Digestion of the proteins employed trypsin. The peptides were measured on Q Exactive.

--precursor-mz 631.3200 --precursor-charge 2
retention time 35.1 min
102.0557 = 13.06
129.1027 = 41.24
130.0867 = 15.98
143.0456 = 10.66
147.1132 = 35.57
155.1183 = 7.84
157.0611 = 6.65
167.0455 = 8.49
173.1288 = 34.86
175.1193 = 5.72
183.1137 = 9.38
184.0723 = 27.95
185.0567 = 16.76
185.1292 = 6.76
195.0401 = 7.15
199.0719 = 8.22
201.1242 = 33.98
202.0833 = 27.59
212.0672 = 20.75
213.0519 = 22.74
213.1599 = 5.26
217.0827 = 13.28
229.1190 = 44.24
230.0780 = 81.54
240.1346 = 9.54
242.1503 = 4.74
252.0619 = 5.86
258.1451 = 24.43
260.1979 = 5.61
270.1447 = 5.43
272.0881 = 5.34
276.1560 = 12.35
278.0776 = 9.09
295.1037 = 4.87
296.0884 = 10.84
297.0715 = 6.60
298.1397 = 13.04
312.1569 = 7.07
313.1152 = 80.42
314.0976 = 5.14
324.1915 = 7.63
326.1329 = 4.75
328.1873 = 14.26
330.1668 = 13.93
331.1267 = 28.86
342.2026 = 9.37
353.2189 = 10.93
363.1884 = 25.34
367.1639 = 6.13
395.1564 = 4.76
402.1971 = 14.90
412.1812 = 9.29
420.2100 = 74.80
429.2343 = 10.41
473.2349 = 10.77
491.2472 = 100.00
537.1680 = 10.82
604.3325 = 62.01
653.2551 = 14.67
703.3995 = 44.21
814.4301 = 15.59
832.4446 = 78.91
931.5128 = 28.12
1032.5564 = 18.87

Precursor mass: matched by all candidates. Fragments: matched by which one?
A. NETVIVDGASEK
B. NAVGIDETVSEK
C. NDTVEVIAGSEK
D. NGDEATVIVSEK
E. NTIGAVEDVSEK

NDTVEVIAGSEK, listed as C.

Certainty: 0.99
Identified fragments: imm(E) = 102.06 | y1-H2O = 129.10 | y1-NH3 = 130.09 | y1 = 147.11 | internal-TV-CO = 173.13 | internal-TV-H2O = 183.11 | internal-IA = 185.13 | internal-DT-H2O = 199.07 | internal-TV = 201.12 | a2 = 202.08 | b2-H2O = 212.07 | b2-NH3 = 213.05 | internal-VI = 213.16 | internal-DT = 217.08 | internal-VE = 229.12 | b2 = 230.08 | internal-IAG = 242.15 | y2-H2O = 258.15 | y2 = 276.16 | internal-TVE-H2O = 312.16 | b3-H2O = 313.12 | b3-NH3 = 314.10 | internal-EVI-H2O = 324.19 | internal-VEV = 328.19 | internal-TVE = 330.17 | b3 = 331.13 | internal-EVI = 342.20 | y3 = 363.19 | y4-H2O = 402.20 | b4-H2O = 412.18 | y4 = 420.21 | internal-TVEV = 429.23 | y5-H2O = 473.23 | y5 = 491.25 | y6 = 604.33 | y7 = 703.40 | y8-H2O = 814.43 | y8 = 832.44 | y9 = 931.51 | y10 = 1032.56